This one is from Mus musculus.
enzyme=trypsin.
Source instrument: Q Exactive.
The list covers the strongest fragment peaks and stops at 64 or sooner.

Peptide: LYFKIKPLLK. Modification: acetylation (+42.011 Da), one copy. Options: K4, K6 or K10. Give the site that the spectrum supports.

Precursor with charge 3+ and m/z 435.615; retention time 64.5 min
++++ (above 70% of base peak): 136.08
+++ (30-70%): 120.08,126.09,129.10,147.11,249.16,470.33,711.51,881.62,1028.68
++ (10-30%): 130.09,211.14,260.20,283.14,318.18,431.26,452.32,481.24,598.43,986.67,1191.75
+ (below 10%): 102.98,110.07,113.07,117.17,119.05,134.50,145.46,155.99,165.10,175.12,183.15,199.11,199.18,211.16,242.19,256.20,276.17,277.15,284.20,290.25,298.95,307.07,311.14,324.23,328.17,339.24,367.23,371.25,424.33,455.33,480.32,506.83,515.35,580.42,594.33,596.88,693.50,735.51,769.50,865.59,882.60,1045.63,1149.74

It is K4, and not K6, that fits b(4) at 594.33, y(5) at 598.43 and y(6) at 711.51. Ion(s) y(1) at 147.11, y(4) at 470.33 and y(6) at 711.51: match for K4, no match for K10. K4 is the modified position, so the peptide reads LYFK[+42.0106]IKPLLK.

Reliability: 99%
Ion assignments:
| m/z | ion |
|---|---|
| 120.08 | immonium F |
| 126.09 | immonium K(ac)-NH3 |
| 129.10 | y(1)-H2O |
| 130.09 | y(1)-NH3 |
| 136.08 | immonium Y |
| 147.11 | y(1) |
| 183.15 | int. PL-CO |
| 211.14 | int. PL |
| 242.19 | y(2)-H2O |
| 249.16 | a(2) |
| 256.20 | int. K[+42.0106]I-CO |
| 260.20 | y(2) |
| 277.15 | b(2) |
| 283.14 | int. YF-CO |
| 284.20 | int. K[+42.0106]I |
| 311.14 | int. YF |
| 318.18 | int. FK[+42.0106] |
| 324.23 | int. PLL |
| 339.24 | int. IKP |
| 431.26 | int. FK[+42.0106]I |
| 452.32 | y(4)-H2O |
| 470.33 | y(4) |
| 481.24 | int. YFK[+42.0106] |
| 594.33 | b(4) |
| 598.43 | y(5) |
| 711.51 | y(6) |
| 881.62 | y(7) |
| 1028.68 | y(8) |
| 1045.63 | b(8) |
| 1191.75 | y(9) |